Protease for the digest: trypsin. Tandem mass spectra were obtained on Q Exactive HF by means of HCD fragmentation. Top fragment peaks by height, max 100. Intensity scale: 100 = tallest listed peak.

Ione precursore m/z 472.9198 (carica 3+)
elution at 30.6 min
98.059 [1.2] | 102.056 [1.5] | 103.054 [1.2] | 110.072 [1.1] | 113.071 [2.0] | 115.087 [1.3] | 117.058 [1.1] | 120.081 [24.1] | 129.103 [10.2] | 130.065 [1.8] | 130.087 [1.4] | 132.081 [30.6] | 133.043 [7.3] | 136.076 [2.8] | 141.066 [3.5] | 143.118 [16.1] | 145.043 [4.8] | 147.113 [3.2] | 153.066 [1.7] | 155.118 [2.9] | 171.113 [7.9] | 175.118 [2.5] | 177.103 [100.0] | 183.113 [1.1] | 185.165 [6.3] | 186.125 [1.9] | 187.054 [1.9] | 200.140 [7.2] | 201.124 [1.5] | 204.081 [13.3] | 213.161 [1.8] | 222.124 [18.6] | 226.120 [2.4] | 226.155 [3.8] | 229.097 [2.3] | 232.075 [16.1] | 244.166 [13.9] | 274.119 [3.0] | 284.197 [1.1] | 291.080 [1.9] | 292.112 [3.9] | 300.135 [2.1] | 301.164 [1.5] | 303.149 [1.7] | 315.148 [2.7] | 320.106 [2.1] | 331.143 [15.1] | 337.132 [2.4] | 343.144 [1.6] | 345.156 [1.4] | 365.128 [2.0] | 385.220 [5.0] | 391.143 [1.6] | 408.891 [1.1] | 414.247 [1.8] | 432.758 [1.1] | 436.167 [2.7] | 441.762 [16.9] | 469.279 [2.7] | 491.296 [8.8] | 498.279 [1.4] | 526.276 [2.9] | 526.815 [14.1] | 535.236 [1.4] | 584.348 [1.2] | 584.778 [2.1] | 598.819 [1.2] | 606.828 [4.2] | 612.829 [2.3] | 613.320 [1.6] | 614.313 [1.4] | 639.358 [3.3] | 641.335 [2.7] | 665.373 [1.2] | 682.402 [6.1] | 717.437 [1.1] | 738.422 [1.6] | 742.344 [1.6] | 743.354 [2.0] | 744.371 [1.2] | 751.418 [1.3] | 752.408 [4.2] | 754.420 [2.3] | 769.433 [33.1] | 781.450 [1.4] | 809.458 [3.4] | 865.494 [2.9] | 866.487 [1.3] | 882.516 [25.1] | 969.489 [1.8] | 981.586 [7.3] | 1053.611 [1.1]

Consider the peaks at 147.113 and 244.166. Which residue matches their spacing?
Spacing 97.053 -> proline (P), residue mass 97.053.

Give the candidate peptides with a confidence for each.
(cam)-FC(cam)AVISGRPQPK, 90%

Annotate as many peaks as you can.
120.081: imm(F), 129.103: y(1)-H2O+, 130.087: y(1)-NH3+, 133.043: imm(C(cam)), 143.118: int AV-CO, 147.113: y(1)+, 171.113: int AV, 177.103: a(1)+, 183.113: int IS-H2O, 185.165: int VI-CO, 201.124: int IS, 204.081: int C(cam)A-CO, 213.161: int VI, 226.120: int PQ, 226.155: y(2)-H2O+, 232.075: int C(cam)A, 244.166: y(2)+, 284.197: int AVI, 301.164: int SGR, 331.143: int C(cam)AV, 337.132: a(2)+, 365.128: b(2)+, 385.220: y(7)++, 414.247: int ISGR, 432.758: y(8)-H2O++, 436.167: b(3)+, 441.762: y(8)++, 469.279: y(4)+, 491.296: y(9)++, 526.815: y(10)++, 535.236: b(4)+, 606.828: y(11)++, 665.373: y(6)-NH3+, 682.402: y(6)+, 751.418: y(7)-H2O+, 752.408: y(7)-NH3+, 769.433: y(7)+, 865.494: y(8)-NH3+, 882.516: y(8)+, 981.586: y(9)+